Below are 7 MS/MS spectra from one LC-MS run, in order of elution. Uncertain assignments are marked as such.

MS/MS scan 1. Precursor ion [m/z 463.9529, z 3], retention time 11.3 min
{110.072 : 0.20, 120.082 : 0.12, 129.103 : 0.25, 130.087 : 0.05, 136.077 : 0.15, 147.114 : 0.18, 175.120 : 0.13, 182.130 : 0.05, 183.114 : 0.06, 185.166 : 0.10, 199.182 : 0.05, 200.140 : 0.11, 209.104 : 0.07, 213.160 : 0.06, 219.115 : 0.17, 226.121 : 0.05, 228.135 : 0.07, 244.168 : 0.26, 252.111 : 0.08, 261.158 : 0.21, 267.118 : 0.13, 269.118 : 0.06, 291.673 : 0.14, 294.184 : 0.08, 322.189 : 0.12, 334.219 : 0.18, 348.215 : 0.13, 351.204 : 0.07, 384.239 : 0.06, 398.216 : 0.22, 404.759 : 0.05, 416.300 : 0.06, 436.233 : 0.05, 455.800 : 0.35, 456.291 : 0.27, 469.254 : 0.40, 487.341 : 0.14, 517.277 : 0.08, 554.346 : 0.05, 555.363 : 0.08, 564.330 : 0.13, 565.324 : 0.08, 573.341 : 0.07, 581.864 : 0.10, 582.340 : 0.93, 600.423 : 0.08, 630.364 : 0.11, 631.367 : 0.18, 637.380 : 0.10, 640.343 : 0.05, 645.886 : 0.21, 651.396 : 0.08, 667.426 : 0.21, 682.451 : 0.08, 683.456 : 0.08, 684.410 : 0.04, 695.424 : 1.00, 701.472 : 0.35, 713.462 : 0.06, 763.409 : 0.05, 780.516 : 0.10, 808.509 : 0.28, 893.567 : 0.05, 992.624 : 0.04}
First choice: VQRPTLILAHNK - 0.99
Formula: C62H108N20O16; Theoretical neutral mass: 1388.8252 Da; Measured neutral mass: 1388.837 Da
Matched peaks:
{110.072 : 0.20 <imm. H>, 120.082 : 0.12 <unassigned>, 129.103 : 0.25 <y1-H2O>, 130.087 : 0.05 <y1-NH3>, 136.077 : 0.15 <unassigned>, 147.114 : 0.18 <y1>, 175.120 : 0.13 <unassigned>, 182.130 : 0.05 <unassigned>, 183.114 : 0.06 <unassigned>, 185.166 : 0.10 <unassigned>, 199.182 : 0.05 <unassigned>, 200.140 : 0.11 <a2>, 209.104 : 0.07 <internal AH>, 213.160 : 0.06 <unassigned>, 219.115 : 0.17 <unassigned>, 226.121 : 0.05 <unassigned>, 228.135 : 0.07 <b2>, 244.168 : 0.26 <unassigned>, 252.111 : 0.08 <internal HN>, 261.158 : 0.21 <y2>, 267.118 : 0.13 <unassigned>, 269.118 : 0.06 <unassigned>, 291.673 : 0.14 <b5++>, 294.184 : 0.08 <unassigned>, 322.189 : 0.12 <internal LAH>, 334.219 : 0.18 <unassigned>, 348.215 : 0.13 <b6++>, 351.204 : 0.07 <unassigned>, 384.239 : 0.06 <b3>, 398.216 : 0.22 <y3>, 404.759 : 0.05 <b7++>, 416.300 : 0.06 <unassigned>, 436.233 : 0.05 <internal LAHN>, 455.800 : 0.35 <unassigned>, 456.291 : 0.27 <unassigned>, 469.254 : 0.40 <y4>, 487.341 : 0.14 <unassigned>, 517.277 : 0.08 <unassigned>, 554.346 : 0.05 <a5>, 555.363 : 0.08 <unassigned>, 564.330 : 0.13 <b5-H2O>, 565.324 : 0.08 <unassigned>, 573.341 : 0.07 <y10-NH3++>, 581.864 : 0.10 <y10++>, 582.340 : 0.93 <b5>, 600.423 : 0.08 <unassigned>, 630.364 : 0.11 <unassigned>, 631.367 : 0.18 <unassigned>, 637.380 : 0.10 <y11-NH3++>, 640.343 : 0.05 <unassigned>, 645.886 : 0.21 <y11++>, 651.396 : 0.08 <unassigned>, 667.426 : 0.21 <a6>, 682.451 : 0.08 <unassigned>, 683.456 : 0.08 <unassigned>, 684.410 : 0.04 <unassigned>, 695.424 : 1.00 <b6>, 701.472 : 0.35 <unassigned>, 713.462 : 0.06 <unassigned>, 763.409 : 0.05 <unassigned>, 780.516 : 0.10 <a7>, 808.509 : 0.28 <b7>, 893.567 : 0.05 <unassigned>, 992.624 : 0.04 <b9>}
Likely interfering peptide: QVTLAIKR (2+), giving 175.120 y1; 416.300 y3; 487.341 y4; 600.423 y5; 701.472 y6

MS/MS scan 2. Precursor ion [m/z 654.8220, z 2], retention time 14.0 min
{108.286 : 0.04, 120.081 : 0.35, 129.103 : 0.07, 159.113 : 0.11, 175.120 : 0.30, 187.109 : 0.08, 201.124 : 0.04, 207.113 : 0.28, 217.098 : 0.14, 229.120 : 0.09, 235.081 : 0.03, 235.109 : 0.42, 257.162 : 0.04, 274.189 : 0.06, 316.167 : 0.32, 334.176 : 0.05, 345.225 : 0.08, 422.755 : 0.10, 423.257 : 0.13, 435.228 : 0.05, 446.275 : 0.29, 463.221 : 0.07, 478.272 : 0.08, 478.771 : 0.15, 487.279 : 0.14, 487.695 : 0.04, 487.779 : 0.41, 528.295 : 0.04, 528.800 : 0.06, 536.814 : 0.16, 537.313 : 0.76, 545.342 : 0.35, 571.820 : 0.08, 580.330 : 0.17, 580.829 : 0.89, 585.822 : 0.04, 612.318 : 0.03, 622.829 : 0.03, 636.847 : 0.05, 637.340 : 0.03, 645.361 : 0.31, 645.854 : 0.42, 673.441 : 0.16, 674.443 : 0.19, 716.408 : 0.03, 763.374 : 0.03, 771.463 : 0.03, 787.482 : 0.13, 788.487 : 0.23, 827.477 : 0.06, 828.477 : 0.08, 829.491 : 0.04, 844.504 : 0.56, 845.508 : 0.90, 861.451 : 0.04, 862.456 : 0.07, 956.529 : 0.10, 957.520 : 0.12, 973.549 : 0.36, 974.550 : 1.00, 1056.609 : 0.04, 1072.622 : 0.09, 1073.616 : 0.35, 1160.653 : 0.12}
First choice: M[Oxidation]DMAKIEEAVR - 0.45 / MDM[Oxidation]AKIEEAVR - 0.45
The fragments leave the site open.
Measured neutral mass: 1307.629 Da
Matched peaks for the first candidate:
{108.286 : 0.04 <unassigned>, 120.081 : 0.35 <unassigned>, 129.103 : 0.07 <unassigned>, 159.113 : 0.11 <unassigned>, 175.120 : 0.30 <y1>, 187.109 : 0.08 <unassigned>, 201.124 : 0.04 <unassigned>, 207.113 : 0.28 <unassigned>, 217.098 : 0.14 <unassigned>, 229.120 : 0.09 <unassigned>, 235.081 : 0.03 <a2>, 235.109 : 0.42 <unassigned>, 257.162 : 0.04 <y2-NH3>, 274.189 : 0.06 <y2>, 316.167 : 0.32 <unassigned>, 334.176 : 0.05 <unassigned>, 345.225 : 0.08 <y3>, 422.755 : 0.10 <y7++>, 423.257 : 0.13 <unassigned>, 435.228 : 0.05 <unassigned>, 446.275 : 0.29 <unassigned>, 463.221 : 0.07 <unassigned>, 478.272 : 0.08 <unassigned>, 478.771 : 0.15 <unassigned>, 487.279 : 0.14 <unassigned>, 487.695 : 0.04 <unassigned>, 487.779 : 0.41 <unassigned>, 528.295 : 0.04 <unassigned>, 528.800 : 0.06 <unassigned>, 536.814 : 0.16 <unassigned>, 537.313 : 0.76 <unassigned>, 545.342 : 0.35 <unassigned>, 571.820 : 0.08 <unassigned>, 580.330 : 0.17 <unassigned>, 580.829 : 0.89 <unassigned>, 585.822 : 0.04 <unassigned>, 612.318 : 0.03 <unassigned>, 622.829 : 0.03 <unassigned>, 636.847 : 0.05 <unassigned>, 637.340 : 0.03 <unassigned>, 645.361 : 0.31 <unassigned>, 645.854 : 0.42 <unassigned>, 673.441 : 0.16 <unassigned>, 674.443 : 0.19 <unassigned>, 716.408 : 0.03 <y6>, 763.374 : 0.03 <unassigned>, 771.463 : 0.03 <unassigned>, 787.482 : 0.13 <unassigned>, 788.487 : 0.23 <unassigned>, 827.477 : 0.06 <y7-NH3>, 828.477 : 0.08 <unassigned>, 829.491 : 0.04 <unassigned>, 844.504 : 0.56 <y7>, 845.508 : 0.90 <unassigned>, 861.451 : 0.04 <unassigned>, 862.456 : 0.07 <unassigned>, 956.529 : 0.10 <unassigned>, 957.520 : 0.12 <unassigned>, 973.549 : 0.36 <unassigned>, 974.550 : 1.00 <unassigned>, 1056.609 : 0.04 <unassigned>, 1072.622 : 0.09 <unassigned>, 1073.616 : 0.35 <unassigned>, 1160.653 : 0.12 <unassigned>}
Likely interfering peptide: FSVEGNKVTAVR (2+), giving 235.109 b2; 334.176 b3; 446.275 y4; 463.221 b4; 545.342 y5; 673.441 y6; 787.482 y7; 861.451 b8; 973.549 y9; 1072.622 y10

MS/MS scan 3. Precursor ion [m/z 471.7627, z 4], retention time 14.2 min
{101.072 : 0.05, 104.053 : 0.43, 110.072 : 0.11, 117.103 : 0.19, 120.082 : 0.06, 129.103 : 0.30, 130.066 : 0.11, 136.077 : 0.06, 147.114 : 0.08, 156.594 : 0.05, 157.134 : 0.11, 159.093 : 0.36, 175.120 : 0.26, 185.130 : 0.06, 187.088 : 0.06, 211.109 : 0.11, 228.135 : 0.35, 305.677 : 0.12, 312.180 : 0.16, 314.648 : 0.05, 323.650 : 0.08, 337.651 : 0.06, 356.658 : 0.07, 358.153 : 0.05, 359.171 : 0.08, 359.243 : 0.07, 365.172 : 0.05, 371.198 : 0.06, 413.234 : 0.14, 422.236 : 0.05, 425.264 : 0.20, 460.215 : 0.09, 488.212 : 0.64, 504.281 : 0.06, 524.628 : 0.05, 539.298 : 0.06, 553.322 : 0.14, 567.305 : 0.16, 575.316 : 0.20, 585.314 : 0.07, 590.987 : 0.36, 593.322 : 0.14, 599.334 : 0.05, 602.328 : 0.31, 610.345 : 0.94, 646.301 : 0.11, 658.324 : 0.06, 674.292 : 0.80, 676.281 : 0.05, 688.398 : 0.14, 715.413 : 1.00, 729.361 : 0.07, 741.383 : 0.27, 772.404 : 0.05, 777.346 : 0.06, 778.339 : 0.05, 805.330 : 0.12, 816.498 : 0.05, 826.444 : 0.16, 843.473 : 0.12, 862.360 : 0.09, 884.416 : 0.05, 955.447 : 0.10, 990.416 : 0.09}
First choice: LAEVRGESPEKIASQAAK - 0.90
Formula: C80H138N24O28; Theoretical neutral mass: 1883.0112 Da; Measured neutral mass: 1883.022 Da
Matched peaks:
{101.072 : 0.05 <imm. Q>, 104.053 : 0.43 <unassigned>, 110.072 : 0.11 <unassigned>, 117.103 : 0.19 <unassigned>, 120.082 : 0.06 <unassigned>, 129.103 : 0.30 <y1-H2O>, 130.066 : 0.11 <unassigned>, 136.077 : 0.06 <unassigned>, 147.114 : 0.08 <y1>, 156.594 : 0.05 <unassigned>, 157.134 : 0.11 <a2>, 159.093 : 0.36 <unassigned>, 175.120 : 0.26 <unassigned>, 185.130 : 0.06 <b2>, 187.088 : 0.06 <unassigned>, 211.109 : 0.11 <unassigned>, 228.135 : 0.35 <unassigned>, 305.677 : 0.12 <unassigned>, 312.180 : 0.16 <unassigned>, 314.648 : 0.05 <unassigned>, 323.650 : 0.08 <unassigned>, 337.651 : 0.06 <unassigned>, 356.658 : 0.07 <unassigned>, 358.153 : 0.05 <unassigned>, 359.171 : 0.08 <unassigned>, 359.243 : 0.07 <unassigned>, 365.172 : 0.05 <unassigned>, 371.198 : 0.06 <unassigned>, 413.234 : 0.14 <b4>, 422.236 : 0.05 <unassigned>, 425.264 : 0.20 <unassigned>, 460.215 : 0.09 <unassigned>, 488.212 : 0.64 <unassigned>, 504.281 : 0.06 <y5>, 524.628 : 0.05 <unassigned>, 539.298 : 0.06 <unassigned>, 553.322 : 0.14 <unassigned>, 567.305 : 0.16 <y16+++>, 575.316 : 0.20 <y6>, 585.314 : 0.07 <unassigned>, 590.987 : 0.36 <y17+++>, 593.322 : 0.14 <unassigned>, 599.334 : 0.05 <unassigned>, 602.328 : 0.31 <unassigned>, 610.345 : 0.94 <unassigned>, 646.301 : 0.11 <unassigned>, 658.324 : 0.06 <unassigned>, 674.292 : 0.80 <unassigned>, 676.281 : 0.05 <unassigned>, 688.398 : 0.14 <y7>, 715.413 : 1.00 <unassigned>, 729.361 : 0.07 <unassigned>, 741.383 : 0.27 <unassigned>, 772.404 : 0.05 <unassigned>, 777.346 : 0.06 <unassigned>, 778.339 : 0.05 <unassigned>, 805.330 : 0.12 <unassigned>, 816.498 : 0.05 <y8>, 826.444 : 0.16 <unassigned>, 843.473 : 0.12 <unassigned>, 862.360 : 0.09 <unassigned>, 884.416 : 0.05 <unassigned>, 955.447 : 0.10 <unassigned>, 990.416 : 0.09 <unassigned>}
Likely interfering peptide: RDSEWMGQIHR (3+), giving 175.120 y1; 312.180 y2; 359.171 b3; 425.264 y3; 488.212 b4; 553.322 y4; 610.345 y5; 674.292 b5; 741.383 y6; 805.330 b6; 862.360 b7; 990.416 b8

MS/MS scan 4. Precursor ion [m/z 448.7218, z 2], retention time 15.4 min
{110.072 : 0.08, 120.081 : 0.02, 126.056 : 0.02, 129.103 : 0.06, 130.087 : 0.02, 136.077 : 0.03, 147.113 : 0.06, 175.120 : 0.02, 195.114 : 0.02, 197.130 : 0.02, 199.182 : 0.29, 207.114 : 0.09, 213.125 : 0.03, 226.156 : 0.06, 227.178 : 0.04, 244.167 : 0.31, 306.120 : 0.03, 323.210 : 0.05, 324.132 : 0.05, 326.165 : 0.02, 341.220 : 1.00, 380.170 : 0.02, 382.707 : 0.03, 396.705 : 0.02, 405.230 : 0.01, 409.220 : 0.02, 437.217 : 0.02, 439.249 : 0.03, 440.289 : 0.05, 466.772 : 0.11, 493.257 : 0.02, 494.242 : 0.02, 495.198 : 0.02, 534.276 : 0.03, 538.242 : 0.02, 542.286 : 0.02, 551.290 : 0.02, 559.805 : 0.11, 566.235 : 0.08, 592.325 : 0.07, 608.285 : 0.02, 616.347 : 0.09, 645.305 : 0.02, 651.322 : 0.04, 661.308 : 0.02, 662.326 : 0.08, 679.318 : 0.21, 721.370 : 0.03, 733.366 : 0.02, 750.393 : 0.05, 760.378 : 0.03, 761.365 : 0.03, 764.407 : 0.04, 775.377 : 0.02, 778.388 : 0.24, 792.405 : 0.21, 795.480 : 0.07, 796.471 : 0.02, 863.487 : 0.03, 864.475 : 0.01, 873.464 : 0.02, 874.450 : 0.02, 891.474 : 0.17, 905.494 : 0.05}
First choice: SFQEMVR - 0.90
Formula: C38H61N11O12S; Theoretical neutral mass: 895.4222 Da; Measured neutral mass: 895.429 Da
Matched peaks:
{110.072 : 0.08 <unassigned>, 120.081 : 0.02 <imm. F>, 126.056 : 0.02 <unassigned>, 129.103 : 0.06 <unassigned>, 130.087 : 0.02 <unassigned>, 136.077 : 0.03 <unassigned>, 147.113 : 0.06 <unassigned>, 175.120 : 0.02 <y1>, 195.114 : 0.02 <unassigned>, 197.130 : 0.02 <unassigned>, 199.182 : 0.29 <unassigned>, 207.114 : 0.09 <a2>, 213.125 : 0.03 <unassigned>, 226.156 : 0.06 <unassigned>, 227.178 : 0.04 <unassigned>, 244.167 : 0.31 <unassigned>, 306.120 : 0.03 <unassigned>, 323.210 : 0.05 <unassigned>, 324.132 : 0.05 <unassigned>, 326.165 : 0.02 <unassigned>, 341.220 : 1.00 <unassigned>, 380.170 : 0.02 <unassigned>, 382.707 : 0.03 <unassigned>, 396.705 : 0.02 <unassigned>, 405.230 : 0.01 <y3>, 409.220 : 0.02 <unassigned>, 437.217 : 0.02 <unassigned>, 439.249 : 0.03 <unassigned>, 440.289 : 0.05 <unassigned>, 466.772 : 0.11 <unassigned>, 493.257 : 0.02 <unassigned>, 494.242 : 0.02 <unassigned>, 495.198 : 0.02 <unassigned>, 534.276 : 0.03 <y4>, 538.242 : 0.02 <unassigned>, 542.286 : 0.02 <unassigned>, 551.290 : 0.02 <unassigned>, 559.805 : 0.11 <unassigned>, 566.235 : 0.08 <unassigned>, 592.325 : 0.07 <unassigned>, 608.285 : 0.02 <unassigned>, 616.347 : 0.09 <unassigned>, 645.305 : 0.02 <y5-NH3>, 651.322 : 0.04 <unassigned>, 661.308 : 0.02 <unassigned>, 662.326 : 0.08 <y5>, 679.318 : 0.21 <unassigned>, 721.370 : 0.03 <unassigned>, 733.366 : 0.02 <unassigned>, 750.393 : 0.05 <unassigned>, 760.378 : 0.03 <unassigned>, 761.365 : 0.03 <unassigned>, 764.407 : 0.04 <unassigned>, 775.377 : 0.02 <unassigned>, 778.388 : 0.24 <unassigned>, 792.405 : 0.21 <unassigned>, 795.480 : 0.07 <unassigned>, 796.471 : 0.02 <unassigned>, 863.487 : 0.03 <unassigned>, 864.475 : 0.01 <unassigned>, 873.464 : 0.02 <unassigned>, 874.450 : 0.02 <unassigned>, 891.474 : 0.17 <unassigned>, 905.494 : 0.05 <unassigned>}

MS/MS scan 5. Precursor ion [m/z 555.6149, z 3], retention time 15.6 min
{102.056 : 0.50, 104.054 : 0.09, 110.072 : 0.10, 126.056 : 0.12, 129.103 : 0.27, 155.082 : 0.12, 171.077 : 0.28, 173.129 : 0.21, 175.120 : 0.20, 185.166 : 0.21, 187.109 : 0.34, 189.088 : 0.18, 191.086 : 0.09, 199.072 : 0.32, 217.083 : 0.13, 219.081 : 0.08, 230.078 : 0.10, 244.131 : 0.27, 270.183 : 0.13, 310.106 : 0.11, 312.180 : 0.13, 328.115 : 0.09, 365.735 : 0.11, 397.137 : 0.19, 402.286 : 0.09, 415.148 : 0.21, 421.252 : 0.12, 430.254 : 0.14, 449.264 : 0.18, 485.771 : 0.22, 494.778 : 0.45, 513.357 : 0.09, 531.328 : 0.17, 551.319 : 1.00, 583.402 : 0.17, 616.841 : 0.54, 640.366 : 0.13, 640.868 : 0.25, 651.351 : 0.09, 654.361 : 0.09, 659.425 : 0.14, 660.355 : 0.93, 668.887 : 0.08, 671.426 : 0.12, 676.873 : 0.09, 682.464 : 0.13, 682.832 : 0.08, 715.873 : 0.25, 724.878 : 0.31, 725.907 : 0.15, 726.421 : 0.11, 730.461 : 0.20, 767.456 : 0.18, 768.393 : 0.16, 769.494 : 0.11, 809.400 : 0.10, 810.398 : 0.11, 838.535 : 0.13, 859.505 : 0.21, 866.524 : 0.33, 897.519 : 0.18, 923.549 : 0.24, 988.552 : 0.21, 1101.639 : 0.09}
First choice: ESESMLEEAKEKVR - 0.99
Formula: C68H117N19O27S; Theoretical neutral mass: 1663.8087 Da; Measured neutral mass: 1663.823 Da
Matched peaks:
{102.056 : 0.50 <a1>, 104.054 : 0.09 <imm. M>, 110.072 : 0.10 <unassigned>, 126.056 : 0.12 <unassigned>, 129.103 : 0.27 <unassigned>, 155.082 : 0.12 <unassigned>, 171.077 : 0.28 <unassigned>, 173.129 : 0.21 <unassigned>, 175.120 : 0.20 <y1>, 185.166 : 0.21 <unassigned>, 187.109 : 0.34 <unassigned>, 189.088 : 0.18 <a2>, 191.086 : 0.09 <internal SM-CO>, 199.072 : 0.32 <b2-H2O>, 217.083 : 0.13 <b2>, 219.081 : 0.08 <internal SM>, 230.078 : 0.10 <unassigned>, 244.131 : 0.27 <unassigned>, 270.183 : 0.13 <unassigned>, 310.106 : 0.11 <unassigned>, 312.180 : 0.13 <unassigned>, 328.115 : 0.09 <b3-H2O>, 365.735 : 0.11 <y6++>, 397.137 : 0.19 <unassigned>, 402.286 : 0.09 <y3>, 415.148 : 0.21 <b4-H2O>, 421.252 : 0.12 <y7-H2O++>, 430.254 : 0.14 <y7++>, 449.264 : 0.18 <unassigned>, 485.771 : 0.22 <y8-H2O++>, 494.778 : 0.45 <y8++>, 513.357 : 0.09 <unassigned>, 531.328 : 0.17 <y4>, 551.319 : 1.00 <y9++>, 583.402 : 0.17 <unassigned>, 616.841 : 0.54 <y10++>, 640.366 : 0.13 <unassigned>, 640.868 : 0.25 <unassigned>, 651.351 : 0.09 <y11-H2O++>, 654.361 : 0.09 <unassigned>, 659.425 : 0.14 <y5>, 660.355 : 0.93 <y11++>, 668.887 : 0.08 <unassigned>, 671.426 : 0.12 <unassigned>, 676.873 : 0.09 <unassigned>, 682.464 : 0.13 <unassigned>, 682.832 : 0.08 <unassigned>, 715.873 : 0.25 <y12-H2O++>, 724.878 : 0.31 <y12++>, 725.907 : 0.15 <unassigned>, 726.421 : 0.11 <unassigned>, 730.461 : 0.20 <y6>, 767.456 : 0.18 <unassigned>, 768.393 : 0.16 <y13++>, 769.494 : 0.11 <unassigned>, 809.400 : 0.10 <unassigned>, 810.398 : 0.11 <unassigned>, 838.535 : 0.13 <unassigned>, 859.505 : 0.21 <y7>, 866.524 : 0.33 <unassigned>, 897.519 : 0.18 <unassigned>, 923.549 : 0.24 <unassigned>, 988.552 : 0.21 <y8>, 1101.639 : 0.09 <y9>}

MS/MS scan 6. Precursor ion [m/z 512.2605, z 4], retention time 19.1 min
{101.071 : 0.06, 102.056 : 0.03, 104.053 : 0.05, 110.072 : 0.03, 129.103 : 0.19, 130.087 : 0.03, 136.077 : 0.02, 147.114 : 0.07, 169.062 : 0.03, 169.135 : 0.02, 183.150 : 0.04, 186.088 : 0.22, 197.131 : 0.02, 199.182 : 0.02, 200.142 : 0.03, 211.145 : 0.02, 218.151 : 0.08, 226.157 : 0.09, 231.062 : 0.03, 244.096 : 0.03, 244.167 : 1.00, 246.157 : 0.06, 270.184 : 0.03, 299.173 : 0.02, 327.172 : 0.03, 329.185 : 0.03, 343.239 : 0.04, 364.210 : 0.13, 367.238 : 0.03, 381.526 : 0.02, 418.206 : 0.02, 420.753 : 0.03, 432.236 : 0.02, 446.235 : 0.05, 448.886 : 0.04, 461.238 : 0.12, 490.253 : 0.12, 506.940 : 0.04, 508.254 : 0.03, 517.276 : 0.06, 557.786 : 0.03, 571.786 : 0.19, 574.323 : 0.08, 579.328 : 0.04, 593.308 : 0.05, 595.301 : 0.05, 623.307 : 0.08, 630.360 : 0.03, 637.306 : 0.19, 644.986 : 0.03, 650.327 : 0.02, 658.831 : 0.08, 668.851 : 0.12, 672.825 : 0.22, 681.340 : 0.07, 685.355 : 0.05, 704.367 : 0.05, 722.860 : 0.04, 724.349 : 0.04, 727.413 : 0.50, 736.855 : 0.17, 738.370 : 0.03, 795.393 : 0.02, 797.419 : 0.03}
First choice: PIRPDERDYMAQINEAK - 0.99
Formula: C87H140N26O29S; Theoretical neutral mass: 2045.0000 Da; Measured neutral mass: 2045.013 Da
Matched peaks:
{101.071 : 0.06 <imm. Q>, 102.056 : 0.03 <imm. E>, 104.053 : 0.05 <imm. M>, 110.072 : 0.03 <unassigned>, 129.103 : 0.19 <y1-H2O>, 130.087 : 0.03 <y1-NH3>, 136.077 : 0.02 <imm. Y>, 147.114 : 0.07 <y1>, 169.062 : 0.03 <unassigned>, 169.135 : 0.02 <unassigned>, 183.150 : 0.04 <a2>, 186.088 : 0.22 <unassigned>, 197.131 : 0.02 <unassigned>, 199.182 : 0.02 <unassigned>, 200.142 : 0.03 <y2-H2O>, 211.145 : 0.02 <b2>, 218.151 : 0.08 <y2>, 226.157 : 0.09 <unassigned>, 231.062 : 0.03 <unassigned>, 244.096 : 0.03 <unassigned>, 244.167 : 1.00 <unassigned>, 246.157 : 0.06 <unassigned>, 270.184 : 0.03 <unassigned>, 299.173 : 0.02 <unassigned>, 327.172 : 0.03 <b8+++>, 329.185 : 0.03 <y3-H2O>, 343.239 : 0.04 <unassigned>, 364.210 : 0.13 <unassigned>, 367.238 : 0.03 <unassigned>, 381.526 : 0.02 <b9+++>, 418.206 : 0.02 <unassigned>, 420.753 : 0.03 <unassigned>, 432.236 : 0.02 <unassigned>, 446.235 : 0.05 <unassigned>, 448.886 : 0.04 <b11+++>, 461.238 : 0.12 <y4>, 490.253 : 0.12 <b8++>, 506.940 : 0.04 <unassigned>, 508.254 : 0.03 <unassigned>, 517.276 : 0.06 <unassigned>, 557.786 : 0.03 <unassigned>, 571.786 : 0.19 <b9++>, 574.323 : 0.08 <y5>, 579.328 : 0.04 <b5>, 593.308 : 0.05 <unassigned>, 595.301 : 0.05 <unassigned>, 623.307 : 0.08 <unassigned>, 630.360 : 0.03 <unassigned>, 637.306 : 0.19 <b10++>, 644.986 : 0.03 <unassigned>, 650.327 : 0.02 <y16+++>, 658.831 : 0.08 <unassigned>, 668.851 : 0.12 <unassigned>, 672.825 : 0.22 <b11++>, 681.340 : 0.07 <unassigned>, 685.355 : 0.05 <y6-NH3>, 704.367 : 0.05 <unassigned>, 722.860 : 0.04 <unassigned>, 724.349 : 0.04 <unassigned>, 727.413 : 0.50 <unassigned>, 736.855 : 0.17 <b12++>, 738.370 : 0.03 <unassigned>, 795.393 : 0.02 <unassigned>, 797.419 : 0.03 <unassigned>}

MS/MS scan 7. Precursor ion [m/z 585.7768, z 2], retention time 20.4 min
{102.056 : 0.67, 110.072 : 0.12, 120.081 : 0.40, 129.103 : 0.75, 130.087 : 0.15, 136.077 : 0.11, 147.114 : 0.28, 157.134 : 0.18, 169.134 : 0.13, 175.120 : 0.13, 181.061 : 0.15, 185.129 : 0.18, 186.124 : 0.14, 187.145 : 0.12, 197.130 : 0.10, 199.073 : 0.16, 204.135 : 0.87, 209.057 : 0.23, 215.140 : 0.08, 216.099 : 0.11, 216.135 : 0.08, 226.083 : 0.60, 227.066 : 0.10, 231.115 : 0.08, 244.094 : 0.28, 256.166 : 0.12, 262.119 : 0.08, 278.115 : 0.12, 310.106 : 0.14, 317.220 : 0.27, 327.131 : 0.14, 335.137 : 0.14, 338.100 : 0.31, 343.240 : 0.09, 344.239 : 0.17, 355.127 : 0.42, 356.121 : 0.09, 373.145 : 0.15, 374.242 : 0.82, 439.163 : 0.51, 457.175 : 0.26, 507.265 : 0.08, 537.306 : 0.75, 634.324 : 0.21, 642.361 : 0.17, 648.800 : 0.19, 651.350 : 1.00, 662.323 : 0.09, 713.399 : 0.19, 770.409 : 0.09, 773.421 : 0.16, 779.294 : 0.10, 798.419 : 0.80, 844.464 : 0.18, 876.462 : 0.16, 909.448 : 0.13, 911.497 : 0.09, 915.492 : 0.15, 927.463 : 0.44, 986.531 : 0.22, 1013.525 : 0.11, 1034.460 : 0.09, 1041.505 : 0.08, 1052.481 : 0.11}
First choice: ENEFNYGLGK - 0.99
Formula: C52H75N13O18; Theoretical neutral mass: 1169.5353 Da; Measured neutral mass: 1169.539 Da
Matched peaks:
{102.056 : 0.67 <a1>, 110.072 : 0.12 <unassigned>, 120.081 : 0.40 <imm. F>, 129.103 : 0.75 <y1-H2O>, 130.087 : 0.15 <y1-NH3>, 136.077 : 0.11 <imm. Y>, 147.114 : 0.28 <y1>, 157.134 : 0.18 <unassigned>, 169.134 : 0.13 <unassigned>, 175.120 : 0.13 <unassigned>, 181.061 : 0.15 <unassigned>, 185.129 : 0.18 <unassigned>, 186.124 : 0.14 <y2-H2O>, 187.145 : 0.12 <unassigned>, 197.130 : 0.10 <unassigned>, 199.073 : 0.16 <unassigned>, 204.135 : 0.87 <y2>, 209.057 : 0.23 <unassigned>, 215.140 : 0.08 <unassigned>, 216.099 : 0.11 <a2>, 216.135 : 0.08 <unassigned>, 226.083 : 0.60 <b2-H2O>, 227.066 : 0.10 <b2-NH3>, 231.115 : 0.08 <unassigned>, 244.094 : 0.28 <b2>, 256.166 : 0.12 <unassigned>, 262.119 : 0.08 <internal FN>, 278.115 : 0.12 <internal NY>, 310.106 : 0.14 <unassigned>, 317.220 : 0.27 <y3>, 327.131 : 0.14 <unassigned>, 335.137 : 0.14 <internal NYG>, 338.100 : 0.31 <unassigned>, 343.240 : 0.09 <unassigned>, 344.239 : 0.17 <unassigned>, 355.127 : 0.42 <b3-H2O>, 356.121 : 0.09 <unassigned>, 373.145 : 0.15 <unassigned>, 374.242 : 0.82 <y4>, 439.163 : 0.51 <unassigned>, 457.175 : 0.26 <unassigned>, 507.265 : 0.08 <unassigned>, 537.306 : 0.75 <y5>, 634.324 : 0.21 <y6-NH3>, 642.361 : 0.17 <unassigned>, 648.800 : 0.19 <unassigned>, 651.350 : 1.00 <y6>, 662.323 : 0.09 <unassigned>, 713.399 : 0.19 <unassigned>, 770.409 : 0.09 <unassigned>, 773.421 : 0.16 <unassigned>, 779.294 : 0.10 <unassigned>, 798.419 : 0.80 <y7>, 844.464 : 0.18 <unassigned>, 876.462 : 0.16 <unassigned>, 909.448 : 0.13 <y8-H2O>, 911.497 : 0.09 <unassigned>, 915.492 : 0.15 <unassigned>, 927.463 : 0.44 <y8>, 986.531 : 0.22 <unassigned>, 1013.525 : 0.11 <unassigned>, 1034.460 : 0.09 <unassigned>, 1041.505 : 0.08 <y9>, 1052.481 : 0.11 <unassigned>}
Likely interfering peptide: LTGALADVHYAPTPTAR (3+), giving 175.120 y1; 215.140 b2; 642.361 y6; 713.399 y7; 876.462 y8; 1013.525 y9

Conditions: In terms of species, the sample is from Acididesulfobacillus acetoxydans. Conditions of this sample: strain: DSM 29876; material: cells; medium: anoxic basal medium with glycerol and yeast extract; time: mid-exponential phase; treatment: nitrate as electron acceptor (20 mM nitrate). Protease used: trypsin. Measured on Orbitrap Exploris 480 (HCD).